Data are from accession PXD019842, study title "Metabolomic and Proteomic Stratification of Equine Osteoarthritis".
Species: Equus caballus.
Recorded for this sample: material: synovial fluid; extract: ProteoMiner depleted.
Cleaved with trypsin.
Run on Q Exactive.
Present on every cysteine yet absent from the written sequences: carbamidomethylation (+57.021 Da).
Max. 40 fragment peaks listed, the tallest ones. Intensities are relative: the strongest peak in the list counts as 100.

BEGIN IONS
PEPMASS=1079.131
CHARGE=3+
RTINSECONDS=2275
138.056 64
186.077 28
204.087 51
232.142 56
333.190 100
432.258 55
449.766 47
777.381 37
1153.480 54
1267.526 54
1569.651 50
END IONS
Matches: {"EGETTQTYTEANQAAASSQNSCEESEVTGR": 0.60}
Matched peaks: 333.190 [y(3)], 232.142 [y(2)], 432.258 [y(4)], 1153.480 [y(10)], 1267.526 [y(11)], 1569.651 [y(14)], 777.381 [y(7)]